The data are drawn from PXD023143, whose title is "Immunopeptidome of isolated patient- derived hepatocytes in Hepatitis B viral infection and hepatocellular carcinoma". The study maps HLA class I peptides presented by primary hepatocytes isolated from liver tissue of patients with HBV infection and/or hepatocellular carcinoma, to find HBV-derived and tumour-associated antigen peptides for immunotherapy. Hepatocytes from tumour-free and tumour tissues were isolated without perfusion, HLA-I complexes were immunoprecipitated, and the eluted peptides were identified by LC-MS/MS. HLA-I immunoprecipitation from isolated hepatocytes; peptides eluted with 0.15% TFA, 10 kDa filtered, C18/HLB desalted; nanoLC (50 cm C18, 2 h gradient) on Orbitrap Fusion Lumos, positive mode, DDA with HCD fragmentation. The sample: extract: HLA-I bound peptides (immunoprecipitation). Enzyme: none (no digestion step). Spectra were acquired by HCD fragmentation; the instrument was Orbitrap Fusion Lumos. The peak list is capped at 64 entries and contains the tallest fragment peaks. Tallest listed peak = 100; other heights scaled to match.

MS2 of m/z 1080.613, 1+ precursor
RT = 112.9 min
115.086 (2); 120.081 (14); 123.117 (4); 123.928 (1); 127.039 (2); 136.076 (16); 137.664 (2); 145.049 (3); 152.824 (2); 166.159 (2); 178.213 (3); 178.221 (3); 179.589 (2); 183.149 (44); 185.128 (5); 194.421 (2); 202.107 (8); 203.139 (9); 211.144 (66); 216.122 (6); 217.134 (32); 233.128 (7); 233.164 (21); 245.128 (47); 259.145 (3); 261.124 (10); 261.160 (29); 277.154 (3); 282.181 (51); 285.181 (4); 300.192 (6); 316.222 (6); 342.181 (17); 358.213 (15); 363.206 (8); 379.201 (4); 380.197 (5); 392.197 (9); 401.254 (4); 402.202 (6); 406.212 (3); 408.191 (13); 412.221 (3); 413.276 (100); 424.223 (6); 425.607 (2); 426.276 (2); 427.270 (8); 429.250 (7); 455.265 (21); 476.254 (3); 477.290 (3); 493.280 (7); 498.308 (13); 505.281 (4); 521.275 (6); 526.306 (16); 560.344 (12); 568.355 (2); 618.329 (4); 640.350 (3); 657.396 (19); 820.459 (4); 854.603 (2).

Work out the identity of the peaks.
120.081 is immonium F; 136.076 is immonium Y; 185.128 is y2-H2O; 203.139 is y2; 233.164 is a2; 261.160 is b2; 282.181 is internal PLA; 316.222 is y3; 342.181 is internal PFP; 358.213 is internal FPL; 408.191 is internal YPF; 413.276 is y4; 424.223 is b3; 429.250 is internal FPLA; 455.265 is internal PFPL; 493.280 is a4; 521.275 is b4; 560.344 is y5; 657.396 is y6; 820.459 is y7

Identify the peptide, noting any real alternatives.
FLYPFPLAL
Probability: 99%

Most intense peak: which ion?
The peak at m/z 413.276 is assigned to y4, which represents the last 4 residues (PLAL), charge 1+.

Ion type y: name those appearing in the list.
y2, y3, y4, y5, y6 and y7.

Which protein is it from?
Transmembrane protein 41B (TMEM41B, Q5BJD5), residues 141 to 149.